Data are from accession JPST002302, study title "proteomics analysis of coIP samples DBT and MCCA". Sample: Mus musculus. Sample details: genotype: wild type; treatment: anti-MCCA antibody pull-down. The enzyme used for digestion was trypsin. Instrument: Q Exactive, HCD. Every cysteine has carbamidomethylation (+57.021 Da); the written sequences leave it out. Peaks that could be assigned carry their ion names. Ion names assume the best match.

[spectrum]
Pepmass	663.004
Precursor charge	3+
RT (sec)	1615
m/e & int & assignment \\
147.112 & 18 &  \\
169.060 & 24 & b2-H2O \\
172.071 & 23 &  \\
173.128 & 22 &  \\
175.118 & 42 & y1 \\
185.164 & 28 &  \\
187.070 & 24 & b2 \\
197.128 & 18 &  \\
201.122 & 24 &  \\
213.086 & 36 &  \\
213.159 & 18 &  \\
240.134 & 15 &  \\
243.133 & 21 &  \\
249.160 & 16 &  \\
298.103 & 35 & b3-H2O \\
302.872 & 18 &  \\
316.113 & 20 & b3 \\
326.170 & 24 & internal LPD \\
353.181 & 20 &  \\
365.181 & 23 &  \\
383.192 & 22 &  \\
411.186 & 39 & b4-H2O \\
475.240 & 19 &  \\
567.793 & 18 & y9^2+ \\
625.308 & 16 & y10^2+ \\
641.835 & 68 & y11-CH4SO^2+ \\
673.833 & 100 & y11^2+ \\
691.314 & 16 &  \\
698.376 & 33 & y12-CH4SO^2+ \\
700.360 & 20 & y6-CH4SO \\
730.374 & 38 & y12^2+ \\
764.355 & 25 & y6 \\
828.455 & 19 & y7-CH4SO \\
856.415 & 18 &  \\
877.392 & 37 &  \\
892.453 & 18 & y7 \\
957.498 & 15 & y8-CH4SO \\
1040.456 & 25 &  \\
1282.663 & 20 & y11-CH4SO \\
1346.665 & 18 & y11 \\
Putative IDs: {"EGELVLPDLEKDDM[Oxidation]IVR": "firm, 99%"}
Calculated mass: 1985.9980 Da
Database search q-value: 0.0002
Measured neutral mass: 1985.990 Da
Another precursor seems to contribute: GNLYWTDWNR, charge 2, m/z 662.81; its peaks: b2 172.071, y3 475.240, y5 691.314, y6 877.392, y7 1040.456